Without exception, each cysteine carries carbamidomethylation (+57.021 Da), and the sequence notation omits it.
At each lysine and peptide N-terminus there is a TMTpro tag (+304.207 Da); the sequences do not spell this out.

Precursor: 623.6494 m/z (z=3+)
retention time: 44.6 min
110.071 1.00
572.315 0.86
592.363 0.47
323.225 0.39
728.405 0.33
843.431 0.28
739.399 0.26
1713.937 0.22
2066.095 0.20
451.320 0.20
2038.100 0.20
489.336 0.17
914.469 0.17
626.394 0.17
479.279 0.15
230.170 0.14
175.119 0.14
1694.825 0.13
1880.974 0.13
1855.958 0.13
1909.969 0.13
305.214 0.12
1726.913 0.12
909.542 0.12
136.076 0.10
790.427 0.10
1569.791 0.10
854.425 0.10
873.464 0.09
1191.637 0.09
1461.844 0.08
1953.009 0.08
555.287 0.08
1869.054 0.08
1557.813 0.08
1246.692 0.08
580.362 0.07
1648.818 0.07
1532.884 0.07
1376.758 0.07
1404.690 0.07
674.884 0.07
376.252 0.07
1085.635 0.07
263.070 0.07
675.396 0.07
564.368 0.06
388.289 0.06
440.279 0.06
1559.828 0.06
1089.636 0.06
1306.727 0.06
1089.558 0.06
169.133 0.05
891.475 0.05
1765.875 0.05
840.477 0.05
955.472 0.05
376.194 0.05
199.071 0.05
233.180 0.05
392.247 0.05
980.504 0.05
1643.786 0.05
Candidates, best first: {"SSLM[+15.9949]DTADGVPVNSR": "firm, 99%"}
Elemental formula: C70[13C]7H130N20[15N]2O29S | Mass error: -0.4 ppm | Intensity explained: 39% | Cleavages seen: 11 of 14 | Protein match: Disco-interacting protein 2 homolog B (Dip2b, A0ABK0M0J6)
What each peak is:
y1: 175.119
whole tag: 305.214
y3: 376.194
b1: 392.247
b2: 479.279
y5-NH3: 555.287
a3: 564.368
y5: 572.315
b3: 592.363
b4-CH4SO: 675.396
y7: 728.405
b4: 739.399
b5-CH4SO: 790.427
y8: 843.431
b5: 854.425
b6-CH4SO: 891.475
y9: 914.469
b6: 955.472
b14: 1694.825

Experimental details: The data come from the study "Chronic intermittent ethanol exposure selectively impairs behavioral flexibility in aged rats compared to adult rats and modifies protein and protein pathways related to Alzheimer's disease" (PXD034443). Sampled organism(s): Rattus norvegicus. Recorded for this sample: material: hippocampus; time: young adult (8 weeks old at start); tmt mix: ethanol gavage and water gavage rats; fraction: 14. The protease here was trypsin. The instrument in this experiment was Q Exactive HF.